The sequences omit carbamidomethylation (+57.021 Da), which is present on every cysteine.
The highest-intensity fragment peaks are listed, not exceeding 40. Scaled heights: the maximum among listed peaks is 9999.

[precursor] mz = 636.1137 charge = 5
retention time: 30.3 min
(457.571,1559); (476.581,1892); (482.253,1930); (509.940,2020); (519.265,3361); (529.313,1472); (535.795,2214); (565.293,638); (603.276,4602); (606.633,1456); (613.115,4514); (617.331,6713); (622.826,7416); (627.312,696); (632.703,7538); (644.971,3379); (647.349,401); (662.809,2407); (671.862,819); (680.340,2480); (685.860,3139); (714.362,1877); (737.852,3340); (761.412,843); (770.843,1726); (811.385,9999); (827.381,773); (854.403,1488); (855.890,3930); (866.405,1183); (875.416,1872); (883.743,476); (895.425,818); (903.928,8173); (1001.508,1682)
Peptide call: DGRRPFELVYHGQFDDSRPSSNSPVTGR (highly likely)
Theoretical neutral mass: 3175.5184 Da
Precursor mass error: +4.3 ppm
Matched intensity: 75%
Backbone bonds with an ion: 11 of 27
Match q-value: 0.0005
Measured neutral mass: 3175.532 Da
What each peak is:
ion	m/z
b11+++	457.57
b12+++	476.58
b13+++	519.27
y5	529.31
b9++	535.80
b5-NH3	565.29
b15+++	606.63
b10++	617.33
y12++	622.83
prec-NH3^5	632.70
b16+++	644.97
y13++	680.34
b11++	685.86
b12++	714.36
y14++	737.85
y15++	811.39
b22+++	854.40
y16-H2O++	866.41
y16++	875.42
y17-NH3++	895.43
y17++	903.93
y10	1001.51

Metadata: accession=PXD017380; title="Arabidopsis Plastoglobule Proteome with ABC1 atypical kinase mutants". The sample under study is from Arabidopsis thaliana. Digestion of the proteins employed trypsin. Spectra from Q Exactive.